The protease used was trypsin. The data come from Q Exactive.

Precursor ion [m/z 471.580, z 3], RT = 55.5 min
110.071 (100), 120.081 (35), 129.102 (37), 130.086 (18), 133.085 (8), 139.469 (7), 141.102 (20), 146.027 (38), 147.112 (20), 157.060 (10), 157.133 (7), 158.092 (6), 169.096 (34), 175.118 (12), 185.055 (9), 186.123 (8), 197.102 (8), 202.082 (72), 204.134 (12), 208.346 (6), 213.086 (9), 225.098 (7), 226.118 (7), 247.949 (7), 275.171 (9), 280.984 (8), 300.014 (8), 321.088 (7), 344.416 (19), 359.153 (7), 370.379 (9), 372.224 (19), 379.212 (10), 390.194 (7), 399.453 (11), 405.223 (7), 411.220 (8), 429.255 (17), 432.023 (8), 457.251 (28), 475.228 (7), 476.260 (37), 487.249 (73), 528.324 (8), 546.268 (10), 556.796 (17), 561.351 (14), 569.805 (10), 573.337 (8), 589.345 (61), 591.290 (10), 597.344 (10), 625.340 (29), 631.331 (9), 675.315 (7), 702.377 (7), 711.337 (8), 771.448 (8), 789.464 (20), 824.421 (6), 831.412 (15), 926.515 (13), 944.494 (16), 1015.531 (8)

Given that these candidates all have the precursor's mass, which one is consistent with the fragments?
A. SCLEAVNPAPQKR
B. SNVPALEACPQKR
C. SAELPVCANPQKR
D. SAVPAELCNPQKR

The answer is B. Matching b and y ions: 2 for A, 9 for B, 2 for C and 2 for D.

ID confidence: 99%
Interpreted peaks: 158.092 y(1)-NH3; 175.118 y(1); 185.055 b(2)-NH3; 202.082 b(2); 528.324 y(4); 556.796 y(10)^2; 631.331 y(5); 702.377 y(6); 831.412 y(7); 944.494 y(8); 1015.531 y(9)
Probably co-isolated: RTFAIISHPDAGK, charge 3, m/z 471.59; its peaks: 147.112 y(1); 204.134 y(2); 275.171 y(3); 390.194 y(4); 405.223 b(3); 476.260 b(4); 487.249 y(5); 589.345 b(5); 711.337 y(7); 789.464 b(7); 824.421 y(8); 926.515 b(8)